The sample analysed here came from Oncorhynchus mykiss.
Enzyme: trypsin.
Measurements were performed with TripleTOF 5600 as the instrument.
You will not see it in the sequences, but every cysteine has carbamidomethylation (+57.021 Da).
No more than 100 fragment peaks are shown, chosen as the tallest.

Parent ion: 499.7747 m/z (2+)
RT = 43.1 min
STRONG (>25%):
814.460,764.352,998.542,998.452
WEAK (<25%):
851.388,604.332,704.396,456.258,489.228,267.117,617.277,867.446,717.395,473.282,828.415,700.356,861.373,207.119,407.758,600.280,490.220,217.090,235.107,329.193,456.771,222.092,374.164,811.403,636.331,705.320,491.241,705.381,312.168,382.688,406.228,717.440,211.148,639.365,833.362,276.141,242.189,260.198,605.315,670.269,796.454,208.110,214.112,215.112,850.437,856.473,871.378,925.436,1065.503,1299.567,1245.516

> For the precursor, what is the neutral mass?
Evaluating 2 × (m/z − 1.00728) gives 997.535 Da.

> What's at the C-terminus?
Arginine (R)

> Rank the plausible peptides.
1. SPPLMIAGGR, 99%

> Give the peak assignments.
215.11 y2-NH3, 456.26 y9^2, 473.28 y5, 604.33 y6, 639.37 b6, 717.40 y7, 814.46 y8, 998.54 prec